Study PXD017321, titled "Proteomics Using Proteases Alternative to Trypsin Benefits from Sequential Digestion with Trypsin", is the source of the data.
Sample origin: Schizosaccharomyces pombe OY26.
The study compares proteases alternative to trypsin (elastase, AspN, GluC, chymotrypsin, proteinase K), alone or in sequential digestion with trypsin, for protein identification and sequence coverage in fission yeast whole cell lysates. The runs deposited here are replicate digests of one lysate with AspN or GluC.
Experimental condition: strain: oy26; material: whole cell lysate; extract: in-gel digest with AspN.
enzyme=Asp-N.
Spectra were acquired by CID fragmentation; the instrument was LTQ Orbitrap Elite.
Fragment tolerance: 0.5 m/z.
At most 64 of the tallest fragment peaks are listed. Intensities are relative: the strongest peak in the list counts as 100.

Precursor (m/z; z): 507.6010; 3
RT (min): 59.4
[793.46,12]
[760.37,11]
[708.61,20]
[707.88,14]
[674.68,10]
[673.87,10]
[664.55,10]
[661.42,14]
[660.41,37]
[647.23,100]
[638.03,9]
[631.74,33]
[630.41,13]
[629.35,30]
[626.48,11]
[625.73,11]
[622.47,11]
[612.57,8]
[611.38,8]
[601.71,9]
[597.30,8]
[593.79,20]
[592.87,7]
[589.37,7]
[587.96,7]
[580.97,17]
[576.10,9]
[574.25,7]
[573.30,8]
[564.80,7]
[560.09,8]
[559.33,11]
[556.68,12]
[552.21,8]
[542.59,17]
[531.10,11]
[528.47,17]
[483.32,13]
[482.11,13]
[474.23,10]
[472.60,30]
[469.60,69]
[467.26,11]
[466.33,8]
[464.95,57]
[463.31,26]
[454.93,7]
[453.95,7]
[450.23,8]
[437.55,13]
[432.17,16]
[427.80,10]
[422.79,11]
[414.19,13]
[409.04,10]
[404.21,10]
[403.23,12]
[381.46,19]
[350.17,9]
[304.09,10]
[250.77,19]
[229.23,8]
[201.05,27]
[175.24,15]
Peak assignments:
175.24: y1
304.09: y2
403.23: y3
629.35: y5
760.37: y6
573.30: y9^2+
647.23: y10^2+
469.60: y11^3+
229.23: b2
660.41: b5
381.46: b6^2+
673.87: b11^2+
483.32: y4-17
611.38: y5-18
201.05: a2
630.41: y5 iso1
661.42: b5 iso1
Top candidate: DLFRKTMEPVER (99%)
Modifications: none; Calculated mass: 1519.7817 Da; Explained intensity: 40%; Bond coverage: 9 of 11; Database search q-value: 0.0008; Protein: Probable heat shock protein ssa2 (ssa2, O59855); Position in protein: 306-317; Species: Schizosaccharomyces pombe; Cleavage: one end was not made by the enzyme; Order taken from the database: R4-K5, E8-P9